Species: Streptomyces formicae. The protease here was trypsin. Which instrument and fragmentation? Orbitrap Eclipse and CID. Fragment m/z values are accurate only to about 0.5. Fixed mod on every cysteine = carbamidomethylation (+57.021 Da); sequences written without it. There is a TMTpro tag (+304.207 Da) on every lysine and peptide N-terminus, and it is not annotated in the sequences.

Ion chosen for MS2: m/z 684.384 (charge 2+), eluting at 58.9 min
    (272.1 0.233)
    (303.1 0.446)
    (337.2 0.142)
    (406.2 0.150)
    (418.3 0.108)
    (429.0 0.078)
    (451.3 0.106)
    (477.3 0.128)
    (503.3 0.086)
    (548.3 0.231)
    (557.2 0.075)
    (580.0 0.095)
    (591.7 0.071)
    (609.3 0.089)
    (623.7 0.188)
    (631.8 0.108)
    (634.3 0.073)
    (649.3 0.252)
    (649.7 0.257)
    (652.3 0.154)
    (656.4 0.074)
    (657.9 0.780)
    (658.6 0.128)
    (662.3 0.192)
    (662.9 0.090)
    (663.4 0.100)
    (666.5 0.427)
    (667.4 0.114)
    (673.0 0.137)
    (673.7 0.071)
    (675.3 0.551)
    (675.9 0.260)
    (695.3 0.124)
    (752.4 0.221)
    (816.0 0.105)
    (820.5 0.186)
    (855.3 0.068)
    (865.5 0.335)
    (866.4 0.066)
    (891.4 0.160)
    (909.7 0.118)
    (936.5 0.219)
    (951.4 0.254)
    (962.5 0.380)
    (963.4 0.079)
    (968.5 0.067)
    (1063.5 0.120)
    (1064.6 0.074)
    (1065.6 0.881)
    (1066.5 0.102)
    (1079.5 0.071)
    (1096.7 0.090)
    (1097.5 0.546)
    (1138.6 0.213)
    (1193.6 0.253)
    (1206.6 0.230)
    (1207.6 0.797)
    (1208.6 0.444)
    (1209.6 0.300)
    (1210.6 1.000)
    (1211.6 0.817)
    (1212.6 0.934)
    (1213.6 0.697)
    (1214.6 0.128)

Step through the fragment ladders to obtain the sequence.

The precursor appears at m/z 684.384 with charge 2+; its neutral mass is 1366.753 Da.

Reading the y ions from the C-terminus, with water plus a proton (19.018) as the start:
y2 303.1: +284.1 = perhaps F + H, or H + M(+15.99), or Q + R (order unknown)
y4 503.3: +200.2 = perhaps A + E, or L/I + S, or T + V (order unknown)
y(n) 820.5: +317.2 = perhaps M + W (order unknown)
y(n) 891.4: +70.9 = A
y(n) 962.5: +71.1 = A
From the final y ion to the full peptide (MH+): 405.3 = T with the terminal +304.21

The b series is read from the N-terminus and starts from a proton (1.007):
b1 406.2: +405.2 = T with the terminal +304.21
b2 477.3: +71.1 = A
b3 548.3: +71.0 = A
b4 695.3: +147.0 = F
b5 752.4: +57.1 = G
b6 865.5: +113.1 = L/I
b7 936.5: +71.0 = A
b8 1065.6: +129.1 = E
b9 1193.6: +128.0 = Q
Gap from the last b ion to MH+ - H2O: 156.2 = R

The match is the peptide TAAFGIAEQR. Its calculated mass is 1366.753 Da. Telling L from I takes more than these masses.

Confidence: 99%
Fragment assignments: 1065.6: b8 | 675.3: prec-H2O(2+) | 303.1: y2 | 962.5: y9 | 865.5: b6 | 1193.6: b9 | 548.3: b3 | 752.4: b5 | 936.5: b7 | 820.5: y7 | 891.4: y8 | 406.2: b1 | 337.2: y6(2+) | 477.3: b2 | 695.3: b4 | 1066.5: b8 isotope | 503.3: y4 | 963.4: y9 isotope | 656.4: y6-NH3 | 866.4: b6 isotope